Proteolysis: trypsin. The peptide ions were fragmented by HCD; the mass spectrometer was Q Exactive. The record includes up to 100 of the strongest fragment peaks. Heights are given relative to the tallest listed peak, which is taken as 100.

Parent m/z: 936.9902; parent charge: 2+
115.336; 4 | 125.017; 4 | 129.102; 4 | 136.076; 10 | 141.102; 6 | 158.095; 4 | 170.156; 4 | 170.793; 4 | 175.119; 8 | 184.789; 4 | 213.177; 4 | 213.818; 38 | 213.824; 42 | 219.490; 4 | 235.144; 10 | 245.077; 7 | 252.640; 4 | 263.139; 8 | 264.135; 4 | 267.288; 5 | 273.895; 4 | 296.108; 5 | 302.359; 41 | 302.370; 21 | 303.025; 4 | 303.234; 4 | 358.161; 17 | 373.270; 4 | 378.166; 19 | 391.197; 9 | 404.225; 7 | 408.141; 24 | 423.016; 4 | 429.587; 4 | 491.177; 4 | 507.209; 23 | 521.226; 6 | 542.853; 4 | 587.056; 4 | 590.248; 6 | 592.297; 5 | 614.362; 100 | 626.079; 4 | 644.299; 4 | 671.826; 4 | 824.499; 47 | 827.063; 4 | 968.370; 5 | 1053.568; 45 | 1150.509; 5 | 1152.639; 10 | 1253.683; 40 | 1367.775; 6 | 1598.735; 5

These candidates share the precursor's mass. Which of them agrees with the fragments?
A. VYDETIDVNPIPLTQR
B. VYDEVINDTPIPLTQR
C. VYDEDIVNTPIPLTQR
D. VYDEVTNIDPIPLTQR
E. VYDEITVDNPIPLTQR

Answer E: VYDEITVDNPIPLTQR.

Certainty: 0.99
Peak labels: {"136.076": "imm Y", "158.095": "y(1)-17", "175.119": "y(1)", "235.144": "a(2)", "245.077": "int(DE)", "263.139": "b(2)", "358.161": "int(DEI)", "378.166": "b(3)", "404.225": "y(3)", "408.141": "int(YDE)", "507.209": "b(4)", "521.226": "int(YDEI)", "614.362": "y(5)", "824.499": "y(7)", "1053.568": "y(9)", "1152.639": "y(10)", "1253.683": "y(11)"}